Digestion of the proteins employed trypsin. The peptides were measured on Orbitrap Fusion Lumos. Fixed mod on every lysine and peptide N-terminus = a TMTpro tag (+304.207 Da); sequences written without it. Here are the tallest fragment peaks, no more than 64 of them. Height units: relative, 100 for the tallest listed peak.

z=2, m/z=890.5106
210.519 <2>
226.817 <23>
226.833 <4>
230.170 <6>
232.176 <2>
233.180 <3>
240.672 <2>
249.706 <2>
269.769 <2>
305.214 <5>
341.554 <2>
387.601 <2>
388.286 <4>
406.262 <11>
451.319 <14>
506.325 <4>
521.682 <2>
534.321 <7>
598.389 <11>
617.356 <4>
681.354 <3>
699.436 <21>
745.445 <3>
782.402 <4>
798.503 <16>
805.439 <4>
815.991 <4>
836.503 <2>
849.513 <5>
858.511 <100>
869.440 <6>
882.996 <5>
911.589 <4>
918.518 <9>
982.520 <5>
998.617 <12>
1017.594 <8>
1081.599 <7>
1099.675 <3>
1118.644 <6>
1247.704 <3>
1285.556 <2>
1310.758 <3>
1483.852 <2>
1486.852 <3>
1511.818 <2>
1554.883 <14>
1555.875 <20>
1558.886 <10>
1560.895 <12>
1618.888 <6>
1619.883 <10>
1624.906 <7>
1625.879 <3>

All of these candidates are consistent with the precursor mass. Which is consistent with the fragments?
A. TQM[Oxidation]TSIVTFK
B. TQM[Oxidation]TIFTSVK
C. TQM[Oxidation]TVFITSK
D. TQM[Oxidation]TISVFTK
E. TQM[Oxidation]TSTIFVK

Choose A, TQM[Oxidation]TSIVTFK. Per candidate, the matched b and y ions number 14 for A, 7 for B, 7 for C, 11 for D and 9 for E.

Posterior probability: 99%
Ions assigned:
  858.511 prec-CH4SO^2+
  699.436 y3
  798.503 y4
  451.319 y1
  998.617 y6
  598.389 y2
  406.262 b1
  918.518 b6-CH4SO
  1017.594 b7-CH4SO
  534.321 b2
  1081.599 b7
  1118.644 b8-CH4SO
  869.440 b5
  982.520 b6
  305.214 cleaved tag
  782.402 b4
  805.439 b5-CH4SO
  506.325 a2
  911.589 y5
  617.356 b3-CH4SO
  1099.675 y7
  1310.758 y9-CH4SO
  681.354 b3